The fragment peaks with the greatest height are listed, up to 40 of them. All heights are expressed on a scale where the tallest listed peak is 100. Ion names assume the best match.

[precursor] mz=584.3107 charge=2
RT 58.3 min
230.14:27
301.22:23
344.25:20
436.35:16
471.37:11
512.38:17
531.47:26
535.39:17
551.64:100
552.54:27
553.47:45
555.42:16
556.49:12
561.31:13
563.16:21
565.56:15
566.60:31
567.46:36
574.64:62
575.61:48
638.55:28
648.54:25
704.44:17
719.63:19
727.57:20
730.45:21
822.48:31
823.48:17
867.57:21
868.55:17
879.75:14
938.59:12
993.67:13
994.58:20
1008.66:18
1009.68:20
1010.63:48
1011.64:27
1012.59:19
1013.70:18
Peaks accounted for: 301.22 is b1+, 436.35 is a2+, 535.39 is b3+, 648.54 is b4+, 704.44 is y6+, 719.63 is b5+, 867.57 is y7+, 879.75 is b6+, 993.67 is b7+
Rank 1: (+229.16)-AYALAC(+57.02)NR, high, 99%
Modified residues: a TMT 6/10/11-plex tag on the N-terminus and carbamidomethylation on C6
Chemical formula: C47[13C]4H83N14[15N]O14S
Calculated monoisotopic mass: 1166.6069 Da
Error: -0.1 ppm
Intensity explained: 16%
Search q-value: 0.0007
Neutral mass: 1166.607 Da
Residues the ladder does not order: none

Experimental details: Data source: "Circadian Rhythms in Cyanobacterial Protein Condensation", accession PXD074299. Sample from Synechococcus elongatus PCC 7942 = FACHB-805. The sample: strain: PCC 7942; time: dusk; extract: insoluble pellet fraction. Proteins were proteolysed with trypsin. Mass spectrometer: Orbitrap Fusion Lumos. Fragmentation method: CID. Expect fragment mass errors of up to 0.5 m/z.